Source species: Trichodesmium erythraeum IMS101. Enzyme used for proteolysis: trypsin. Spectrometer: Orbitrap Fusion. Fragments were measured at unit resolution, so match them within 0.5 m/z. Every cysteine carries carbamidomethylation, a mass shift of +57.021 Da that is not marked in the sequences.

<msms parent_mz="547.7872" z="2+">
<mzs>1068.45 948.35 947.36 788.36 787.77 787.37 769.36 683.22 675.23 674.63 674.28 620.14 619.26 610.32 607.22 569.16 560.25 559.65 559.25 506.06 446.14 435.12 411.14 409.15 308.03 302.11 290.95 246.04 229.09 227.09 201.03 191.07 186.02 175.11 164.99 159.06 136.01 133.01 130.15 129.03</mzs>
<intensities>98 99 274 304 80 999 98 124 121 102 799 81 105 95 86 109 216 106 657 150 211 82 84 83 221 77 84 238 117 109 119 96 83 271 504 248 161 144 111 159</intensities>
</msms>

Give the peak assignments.
175.11 = y1 +R, 246.04 = y2 +A, 446.14 = y4 +SI, 559.25 = y5 +L, 674.28 = y6 +D, 787.37 = y7 +I, 947.36 = y8 +C, 308.03 = b2 +FC, 229.09 = y2-NH3, 769.36 = y7-H2O, 290.95 = b2-NH3, 948.35 = y8 13C

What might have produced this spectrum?
FCIDLSIAR
Confidence: 99%

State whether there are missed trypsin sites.
Zero missed sites.

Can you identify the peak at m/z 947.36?
m/z 947.36 = y8; the last 8 residues (CIDLSIAR), charge 1+.

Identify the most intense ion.
The signal at m/z 787.37 corresponds to y7, namely the last 7 residues (IDLSIAR), charge 1+.